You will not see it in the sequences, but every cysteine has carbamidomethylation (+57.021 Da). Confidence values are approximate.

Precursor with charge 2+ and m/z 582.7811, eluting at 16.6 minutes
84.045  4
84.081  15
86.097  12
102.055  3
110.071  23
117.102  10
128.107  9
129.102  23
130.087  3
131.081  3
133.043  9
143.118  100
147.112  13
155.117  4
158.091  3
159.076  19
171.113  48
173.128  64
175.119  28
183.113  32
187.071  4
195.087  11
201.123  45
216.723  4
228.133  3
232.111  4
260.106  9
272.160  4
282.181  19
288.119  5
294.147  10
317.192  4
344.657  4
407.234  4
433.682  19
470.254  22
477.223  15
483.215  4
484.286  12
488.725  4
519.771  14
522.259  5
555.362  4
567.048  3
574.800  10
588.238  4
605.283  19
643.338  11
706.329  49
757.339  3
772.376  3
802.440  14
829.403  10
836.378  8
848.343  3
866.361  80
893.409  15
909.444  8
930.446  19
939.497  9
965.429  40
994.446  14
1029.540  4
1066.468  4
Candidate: AVTGEGQDLM[Oxidation]K
Conf.: 0.99
Modified residues: oxidation on M10; Monoisotopic mass: 1163.5492 Da; Precursor error: -1.4 ppm; Explained intensity: 34%; Bond coverage: 7 of 10; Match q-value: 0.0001; Organism: Frankia alni; Stretches of unproven order: A1-V2, E5-Q7
Assigned peaks: imm. E-H2O = 84.045, imm. K-NH3 = 84.081, imm. L/I = 86.097, imm. E = 102.055, y1-H2O = 129.102, y1-NH3 = 130.087, a2 = 143.118, y1 = 147.112, b2 = 171.113, b3 = 272.160, TGE internal = 288.119, y2 = 294.147, y3 = 407.234, y9-H2O++ = 488.725, y4 = 522.259, y6-CH4SO = 643.338, y7-CH4SO = 772.376, y8-CH4SO = 829.403, y7 = 836.378, y8 = 893.409, y9-CH4SO = 930.446, y9 = 994.446
Likely interfering peptide: VTVCTQCAAR, charge 2, m/z 583.28; its peaks: y1 = 175.119, b2 = 201.123, y3 = 317.192, y4 = 477.223, y5 = 605.283, y6 = 706.329, y7 = 866.361, y8 = 965.429, y9 = 1066.468

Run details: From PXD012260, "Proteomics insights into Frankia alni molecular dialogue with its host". This one is from Frankia alni ACN14a. Sample conditions: strain: ACN14a. The protease used was trypsin. What were the spectra measured on? Q Exactive.